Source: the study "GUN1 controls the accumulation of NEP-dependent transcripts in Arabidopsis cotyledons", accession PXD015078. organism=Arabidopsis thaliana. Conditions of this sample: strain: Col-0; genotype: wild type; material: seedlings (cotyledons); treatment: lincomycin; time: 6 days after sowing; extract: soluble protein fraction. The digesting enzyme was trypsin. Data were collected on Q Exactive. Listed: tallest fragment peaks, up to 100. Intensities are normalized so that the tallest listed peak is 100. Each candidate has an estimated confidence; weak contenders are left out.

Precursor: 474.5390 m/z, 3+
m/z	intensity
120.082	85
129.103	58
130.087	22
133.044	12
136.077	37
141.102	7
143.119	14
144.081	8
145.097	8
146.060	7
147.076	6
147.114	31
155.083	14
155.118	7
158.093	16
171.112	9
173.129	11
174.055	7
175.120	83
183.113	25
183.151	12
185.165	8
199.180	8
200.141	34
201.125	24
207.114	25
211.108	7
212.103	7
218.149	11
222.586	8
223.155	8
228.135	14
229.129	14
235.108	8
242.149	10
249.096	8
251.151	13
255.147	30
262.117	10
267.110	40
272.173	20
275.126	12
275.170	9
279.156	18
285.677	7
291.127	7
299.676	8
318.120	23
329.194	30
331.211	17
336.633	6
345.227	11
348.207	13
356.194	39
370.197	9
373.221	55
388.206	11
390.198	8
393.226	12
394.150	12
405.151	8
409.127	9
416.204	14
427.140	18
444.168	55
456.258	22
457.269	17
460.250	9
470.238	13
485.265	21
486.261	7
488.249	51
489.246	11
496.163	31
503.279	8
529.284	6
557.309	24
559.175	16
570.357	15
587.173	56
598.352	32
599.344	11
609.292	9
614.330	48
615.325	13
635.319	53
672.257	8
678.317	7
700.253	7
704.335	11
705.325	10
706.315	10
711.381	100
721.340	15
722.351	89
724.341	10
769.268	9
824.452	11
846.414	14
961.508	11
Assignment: HEC[Carbamidomethyl]C[Carbamidomethyl]ISFDTPR (confident, 99%)
Formula: C58H88N18O20S2
Precursor mass error: +6.2 ppm
Intensity explained: 37%
Cleavages seen: 9 of 10
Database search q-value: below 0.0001
Stretches of unproven order: H1-E2
Peak labels:
* 120.08 = F immonium
* 133.04 = C(cam) immonium
* 158.09 = y1-NH3
* 175.12 = y1
* 249.10 = b2-H2O
* 255.15 = y2-NH3
* 267.11 = b2
* 272.17 = y2
* 356.19 = y3-NH3
* 373.22 = y3
* 394.15 = b6++
* 409.13 = b3-H2O
* 427.14 = b3
* 470.24 = y4-H2O
* 488.25 = y4
* 559.18 = a4
* 587.17 = b4
* 635.32 = y5
* 700.25 = b5
* 704.34 = y6-H2O
* 705.33 = y6-NH3
* 722.35 = y6